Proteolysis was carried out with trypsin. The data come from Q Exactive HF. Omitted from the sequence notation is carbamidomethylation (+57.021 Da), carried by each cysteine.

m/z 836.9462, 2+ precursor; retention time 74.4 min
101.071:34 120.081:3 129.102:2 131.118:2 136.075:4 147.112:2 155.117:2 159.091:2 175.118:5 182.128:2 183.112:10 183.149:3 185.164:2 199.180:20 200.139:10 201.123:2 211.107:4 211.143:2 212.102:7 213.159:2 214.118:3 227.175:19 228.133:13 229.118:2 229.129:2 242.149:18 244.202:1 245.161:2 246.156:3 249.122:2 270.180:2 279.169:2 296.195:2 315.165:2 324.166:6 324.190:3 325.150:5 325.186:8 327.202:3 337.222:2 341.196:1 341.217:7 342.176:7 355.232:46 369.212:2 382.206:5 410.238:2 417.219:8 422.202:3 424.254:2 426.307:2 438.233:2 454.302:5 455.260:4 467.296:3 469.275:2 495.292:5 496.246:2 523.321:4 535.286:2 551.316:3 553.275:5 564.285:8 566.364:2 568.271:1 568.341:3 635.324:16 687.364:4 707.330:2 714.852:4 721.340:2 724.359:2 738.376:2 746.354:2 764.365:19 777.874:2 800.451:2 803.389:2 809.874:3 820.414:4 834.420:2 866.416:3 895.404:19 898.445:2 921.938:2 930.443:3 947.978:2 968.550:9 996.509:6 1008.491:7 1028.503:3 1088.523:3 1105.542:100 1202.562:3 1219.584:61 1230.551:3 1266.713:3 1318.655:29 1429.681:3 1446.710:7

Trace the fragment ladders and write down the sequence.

The precursor is at m/z 836.9462, its charge is 2+, and its neutral mass is 1671.878 Da.

The y series goes from the C-terminus, and its starting value is water plus a proton (19.018):
y1 175.118: +156.100 = R
y2 246.156: +71.038 = A
y4 417.219: +171.063 = a gap that may be G + N (this step gives no order)
y5 564.285: +147.066 = F
y6 635.324: +71.039 = A
y7 764.365: +129.041 = E
y8 895.404: +131.039 = M
y9 1008.491: +113.087 = L/I
y10 1105.542: +97.051 = P
y11 1219.584: +114.042 = N
y12 1318.655: +99.071 = V
y13 1446.710: +128.055 = Q
Spacing between the final y ion and MH+: 226.18 = a gap consistent with L/I + L/I

b ladder, starting at 1.007 for a proton, read from the N-terminus:
b2 227.175: +226.168 = a gap consistent with L/I + L/I
b3 355.232: +128.057 = Q
b4 454.302: +99.070 = V
b5 568.341: +114.039 = N

Partial sequence: [226.168]QVNPLMEAF[171.063]AR. Any L could be I.

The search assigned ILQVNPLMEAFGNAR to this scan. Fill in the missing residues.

226.168 = IL (calculated 226.168)
171.063 = GN (calculated 171.064)
The whole peptide comes to 1671.877 Da, against 1671.878 measured.

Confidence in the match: 99%
Peak identities: y1 = 175.118, y2 = 246.156, y4 = 417.219, y5 = 564.285, y6 = 635.324, y7 = 764.365, y8 = 895.404, y9 = 1008.491, y10 = 1105.542, y10^2 = 553.275, y11 = 1219.584, y12 = 1318.655, y13 = 1446.710, b2 = 227.175, b3 = 355.232, b4 = 454.302, b5 = 568.341, y2-NH3 = 229.129, y7-H2O = 746.354, y10-NH3 = 1088.523, y11-NH3 = 1202.562, y13-NH3 = 1429.681, y13-H2O^2 = 714.852, b3-H2O = 337.222, b5-NH3 = 551.316, a2 = 199.180, a4 = 426.307, internal PL-CO = 183.149, internal QV-CO = 200.139, internal PL = 211.143, internal NP = 212.102, internal VN = 214.118, internal QV = 228.133, internal LQ = 242.149, internal NPL = 325.186, internal LQV = 341.217, internal QVN = 342.176, internal VNPL = 424.254, internal LQVN = 455.260, Q immonium = 101.071, F immonium = 120.081